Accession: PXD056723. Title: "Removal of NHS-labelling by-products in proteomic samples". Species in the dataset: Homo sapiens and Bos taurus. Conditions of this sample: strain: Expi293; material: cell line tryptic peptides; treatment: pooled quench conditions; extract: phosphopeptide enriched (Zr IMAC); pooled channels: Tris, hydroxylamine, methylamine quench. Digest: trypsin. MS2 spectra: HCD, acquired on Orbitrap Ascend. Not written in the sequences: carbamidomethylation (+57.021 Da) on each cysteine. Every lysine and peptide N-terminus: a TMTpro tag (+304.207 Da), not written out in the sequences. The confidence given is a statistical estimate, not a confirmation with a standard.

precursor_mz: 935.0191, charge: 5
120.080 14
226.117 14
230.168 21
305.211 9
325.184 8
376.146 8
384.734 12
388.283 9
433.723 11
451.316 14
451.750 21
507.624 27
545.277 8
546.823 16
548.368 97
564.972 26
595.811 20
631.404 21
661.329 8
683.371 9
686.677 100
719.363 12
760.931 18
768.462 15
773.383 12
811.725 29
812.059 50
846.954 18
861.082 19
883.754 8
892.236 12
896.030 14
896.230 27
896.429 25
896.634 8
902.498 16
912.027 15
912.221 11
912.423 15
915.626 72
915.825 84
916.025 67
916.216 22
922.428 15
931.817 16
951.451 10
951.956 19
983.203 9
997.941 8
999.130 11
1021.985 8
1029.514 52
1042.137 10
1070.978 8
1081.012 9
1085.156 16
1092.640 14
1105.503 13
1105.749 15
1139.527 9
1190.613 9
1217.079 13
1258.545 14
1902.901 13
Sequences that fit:
- TRQPDAKDGDSYDPYDFS[Phospho]DTEEEMPQVHT[Phospho]PK (0.60)
- TRQPDAKDGDSYDPYDFSDT[Phospho]EEEMPQVHT[Phospho]PK (0.30)
The site of the modification is ambiguous.
Protein: DNA replication licensing factor MCM3 (MCM3, P25205)
Protein positions: 694-724
Measured neutral mass: 4670.059 Da
Peak identities for the first candidate: 451.316 (y1), 548.368 (y2), 433.723 (y4++), 1190.613 (y7), 595.811 (y7++), 661.329 (y8++), 902.498 (b5), 451.750 (b5++), 760.931 (b8++), 507.624 (b8+++), 846.954 (b10++), 564.972 (b10+++), 1029.514 (b13++), 686.677 (b13+++), 773.383 (b15+++), 1217.079 (b16++), 811.725 (b16+++), 631.404 (y3-H3PO4), 768.462 (y4-H3PO4), 384.734 (y4-H3PO4++), 1092.640 (y7-H3PO4), 546.823 (y7-H3PO4++), 1070.978 (y15-H3PO4++), 1258.545 (y18-H3PO4++), 226.117 (int(QP)), 325.184 (int(PQV)), 376.146 (int(YDP)), 120.080 (immonium F), 305.211 (tag ion), 812.059 (b16+++ isotope)